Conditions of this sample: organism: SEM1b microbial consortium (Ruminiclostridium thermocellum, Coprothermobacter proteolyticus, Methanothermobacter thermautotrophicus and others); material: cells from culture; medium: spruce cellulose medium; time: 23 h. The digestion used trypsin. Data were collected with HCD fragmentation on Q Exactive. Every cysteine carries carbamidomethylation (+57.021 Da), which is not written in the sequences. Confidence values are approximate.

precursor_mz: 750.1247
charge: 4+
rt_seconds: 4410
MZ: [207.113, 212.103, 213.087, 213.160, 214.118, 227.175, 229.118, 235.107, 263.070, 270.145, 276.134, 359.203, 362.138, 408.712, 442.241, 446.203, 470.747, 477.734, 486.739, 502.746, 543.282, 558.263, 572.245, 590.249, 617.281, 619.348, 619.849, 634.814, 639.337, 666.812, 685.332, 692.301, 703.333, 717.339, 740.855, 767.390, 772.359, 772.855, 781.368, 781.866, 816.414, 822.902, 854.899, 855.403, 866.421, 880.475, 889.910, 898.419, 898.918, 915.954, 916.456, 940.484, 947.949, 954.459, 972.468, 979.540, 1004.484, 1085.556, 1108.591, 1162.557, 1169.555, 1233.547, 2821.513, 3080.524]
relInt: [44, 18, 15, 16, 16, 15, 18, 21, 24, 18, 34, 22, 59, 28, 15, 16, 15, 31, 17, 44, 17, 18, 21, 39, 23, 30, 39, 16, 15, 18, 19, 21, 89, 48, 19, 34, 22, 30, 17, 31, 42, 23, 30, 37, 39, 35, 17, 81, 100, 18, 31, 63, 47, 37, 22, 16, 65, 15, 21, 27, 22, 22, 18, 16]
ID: M(+15.99)DVLDLLSSLVSFQTVNDPSKGEM(+15.99)PSR (99%)
Modifications: oxidation on M1 and oxidation on M24
Elemental formula: C127H209N33O46S2
Mass error: +7.5 ppm
Intensity explained: 74%
Bonds covered: 15 of 26
Neutral mass: 2996.470 Da
Ions assigned: [(207.113, "internal SF-CO"), (213.087, "internal DP"), (213.160, "internal VL"), (214.118, "internal VN"), (227.175, "internal LL"), (229.118, "internal LD"), (235.107, "internal SF"), (263.070, "b2+"), (276.134, "internal FQ"), (359.203, "y3+"), (362.138, "b3+"), (442.241, "y4-CH4SO+"), (470.747, "y9-CH4SO++"), (502.746, "y9++"), (590.249, "b5+"), (617.281, "y11++"), (634.814, "y12-CH4SO++"), (639.337, "b6-CH4SO+"), (666.812, "y12++"), (692.301, "y6+"), (703.333, "b6+"), (717.339, "y13++"), (772.359, "y14-H2O++"), (772.855, "y14-NH3++"), (781.368, "y14++"), (781.866, "y14++ 13C"), (816.414, "b7+"), (822.902, "y15-CH4SO++"), (854.899, "y15++"), (855.403, "y15++ 13C"), (866.421, "y16-CH4SO++"), (889.910, "y16-NH3++"), (898.419, "y16++"), (898.918, "y16++ 13C"), (915.954, "y17-CH4SO++"), (916.456, "y17-CH4SO++ 13C"), (940.484, "y9-CH4SO+"), (947.949, "y17++"), (972.468, "b9-H2O+"), (1004.484, "y9+"), (1085.556, "b10-H2O+"), (1169.555, "y11-CH4SO+"), (1233.547, "y11+")]